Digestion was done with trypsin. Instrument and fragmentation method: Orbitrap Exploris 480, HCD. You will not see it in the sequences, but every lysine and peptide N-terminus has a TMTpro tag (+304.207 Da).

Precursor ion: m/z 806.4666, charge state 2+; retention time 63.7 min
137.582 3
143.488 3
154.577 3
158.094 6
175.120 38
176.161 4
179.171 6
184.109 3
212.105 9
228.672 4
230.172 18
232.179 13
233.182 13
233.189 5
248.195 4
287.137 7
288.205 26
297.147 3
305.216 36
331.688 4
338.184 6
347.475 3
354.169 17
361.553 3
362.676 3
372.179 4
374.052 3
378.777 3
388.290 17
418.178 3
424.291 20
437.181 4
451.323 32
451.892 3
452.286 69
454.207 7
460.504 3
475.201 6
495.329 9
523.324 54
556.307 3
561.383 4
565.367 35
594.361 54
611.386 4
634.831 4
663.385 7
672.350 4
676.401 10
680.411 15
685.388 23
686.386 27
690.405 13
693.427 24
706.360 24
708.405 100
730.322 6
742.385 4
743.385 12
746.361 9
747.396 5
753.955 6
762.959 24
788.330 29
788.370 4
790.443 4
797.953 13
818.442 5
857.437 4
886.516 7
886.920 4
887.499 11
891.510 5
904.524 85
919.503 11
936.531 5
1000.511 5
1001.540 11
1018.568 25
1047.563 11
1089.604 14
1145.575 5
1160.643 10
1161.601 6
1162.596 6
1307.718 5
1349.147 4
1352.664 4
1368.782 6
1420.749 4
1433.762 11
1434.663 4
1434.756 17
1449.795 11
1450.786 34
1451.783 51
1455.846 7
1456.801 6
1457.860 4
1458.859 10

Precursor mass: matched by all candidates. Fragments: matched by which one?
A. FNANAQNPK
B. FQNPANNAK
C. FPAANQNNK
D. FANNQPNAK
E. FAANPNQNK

Candidate E. How many b and y ions match? 4 for A, 4 for B, 6 for C, 6 for D and 14 for E.

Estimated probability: 0.99
Peak identities:
y1: 451.323
y2: 565.367
y3: 693.427
y5: 904.524
y6: 1018.568
y7: 1089.604
y8: 1160.643
b1: 452.286
b2: 523.324
b3: 594.361
b4: 708.405
b6: 919.503
b7: 1047.563
b8: 1161.601
y3-NH3: 676.401
y4-NH3: 790.443
y5-NH3: 887.499
y6-NH3: 1001.540
a1: 424.291
a2: 495.329
a4: 680.411
a6: 891.510
parent-NH3(2+): 797.953
internal NP-CO: 184.109
internal NP: 212.105
internal NPNQ: 454.207
cleaved tag: 305.216
b8 isotope: 1162.596